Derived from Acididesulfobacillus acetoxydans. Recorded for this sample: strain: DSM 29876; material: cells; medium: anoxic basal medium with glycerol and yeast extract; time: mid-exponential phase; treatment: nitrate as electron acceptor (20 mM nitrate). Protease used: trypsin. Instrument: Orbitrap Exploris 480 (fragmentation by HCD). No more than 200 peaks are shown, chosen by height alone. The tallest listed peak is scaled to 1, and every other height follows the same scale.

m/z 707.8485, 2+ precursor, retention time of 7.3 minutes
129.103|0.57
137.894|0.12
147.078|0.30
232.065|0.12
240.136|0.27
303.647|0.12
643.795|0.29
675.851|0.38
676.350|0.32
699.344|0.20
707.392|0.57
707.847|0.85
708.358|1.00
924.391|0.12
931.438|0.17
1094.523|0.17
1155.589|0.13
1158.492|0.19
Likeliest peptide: KKYAAMEAEM[Oxidation]AR (55%) or KKYAAM[Oxidation]EAEMAR (35%)
The site of the modification is ambiguous.
From protein: Formiminotransferase-cyclodeaminase protein (DEACI_0866, A0A8S0WLW6)
Peak labels under the best match:
  643.795 y11^2+
  699.344 precursor-NH3^2+
  707.847 precursor^2+
  924.391 y8
  1158.492 y10